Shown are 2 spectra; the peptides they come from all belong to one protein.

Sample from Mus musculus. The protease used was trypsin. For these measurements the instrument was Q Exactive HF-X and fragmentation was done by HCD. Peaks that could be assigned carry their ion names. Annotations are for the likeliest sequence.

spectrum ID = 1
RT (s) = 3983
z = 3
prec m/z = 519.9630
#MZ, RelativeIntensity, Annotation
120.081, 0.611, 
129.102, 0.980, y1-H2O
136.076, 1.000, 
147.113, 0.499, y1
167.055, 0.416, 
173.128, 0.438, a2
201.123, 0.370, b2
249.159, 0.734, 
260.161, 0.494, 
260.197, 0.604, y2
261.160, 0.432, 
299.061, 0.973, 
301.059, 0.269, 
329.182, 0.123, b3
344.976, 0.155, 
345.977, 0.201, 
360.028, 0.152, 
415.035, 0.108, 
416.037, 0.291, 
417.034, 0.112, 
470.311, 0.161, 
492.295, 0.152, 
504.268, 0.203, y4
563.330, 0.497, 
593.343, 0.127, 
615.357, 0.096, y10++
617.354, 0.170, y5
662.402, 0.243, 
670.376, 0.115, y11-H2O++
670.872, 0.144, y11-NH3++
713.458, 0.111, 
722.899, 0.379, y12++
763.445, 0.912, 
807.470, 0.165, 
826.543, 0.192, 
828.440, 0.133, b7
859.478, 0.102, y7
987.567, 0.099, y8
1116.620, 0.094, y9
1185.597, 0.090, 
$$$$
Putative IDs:
1. ISQLEKELIEDLK (prob. 0.99)

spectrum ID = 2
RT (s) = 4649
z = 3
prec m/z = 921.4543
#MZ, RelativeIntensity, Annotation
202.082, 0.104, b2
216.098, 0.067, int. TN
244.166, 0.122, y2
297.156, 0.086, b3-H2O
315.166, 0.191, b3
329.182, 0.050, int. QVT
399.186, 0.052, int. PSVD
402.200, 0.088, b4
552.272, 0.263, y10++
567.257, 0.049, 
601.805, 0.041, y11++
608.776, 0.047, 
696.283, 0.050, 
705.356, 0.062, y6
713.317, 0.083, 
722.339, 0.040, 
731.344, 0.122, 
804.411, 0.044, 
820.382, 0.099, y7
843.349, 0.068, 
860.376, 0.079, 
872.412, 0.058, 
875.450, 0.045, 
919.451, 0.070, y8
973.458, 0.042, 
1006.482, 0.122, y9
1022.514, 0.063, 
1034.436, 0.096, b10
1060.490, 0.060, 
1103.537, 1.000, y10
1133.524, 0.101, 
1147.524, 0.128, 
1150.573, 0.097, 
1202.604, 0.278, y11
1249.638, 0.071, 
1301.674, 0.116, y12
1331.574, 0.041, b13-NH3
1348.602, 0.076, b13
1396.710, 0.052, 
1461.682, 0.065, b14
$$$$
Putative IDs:
1. NSLSSTSDNQVTNLVVPSVDENAFPK (prob. 0.99)
Likely interfering peptide: STGEAFVQFASQEIAEK [z=2] - 804.411: y7, 875.450: y8, 1022.514: y9, 1150.573: y10, 1249.638: y11, 1396.710: y12

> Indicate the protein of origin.
MAX gene-associated protein (Mga, A2AWL7).